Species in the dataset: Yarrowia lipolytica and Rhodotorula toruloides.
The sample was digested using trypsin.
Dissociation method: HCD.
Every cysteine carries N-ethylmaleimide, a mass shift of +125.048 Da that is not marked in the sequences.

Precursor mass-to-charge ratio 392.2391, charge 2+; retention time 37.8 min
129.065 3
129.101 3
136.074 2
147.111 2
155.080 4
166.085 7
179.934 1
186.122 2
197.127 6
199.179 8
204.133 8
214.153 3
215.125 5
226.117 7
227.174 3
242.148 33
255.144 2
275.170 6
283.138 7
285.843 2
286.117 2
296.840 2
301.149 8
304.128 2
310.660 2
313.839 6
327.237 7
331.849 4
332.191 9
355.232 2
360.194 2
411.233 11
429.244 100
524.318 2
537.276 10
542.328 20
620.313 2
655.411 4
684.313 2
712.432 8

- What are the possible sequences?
  AGLIPGAGK
Conf.: very high

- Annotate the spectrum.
  129.07 b2 | 129.10 y1-H2O | 147.11 y1 | 155.08 int PG | 186.12 y2-H2O | 199.18 int LI-CO | 204.13 y2 | 214.15 a3 | 215.13 y5++ | 226.12 int PGA | 227.17 int LI | 242.15 b3 | 275.17 y3 | 283.14 int PGAG | 327.24 a4 | 332.19 y4 | 355.23 b4 | 429.24 y5 | 542.33 y6 | 655.41 y7 | 712.43 y8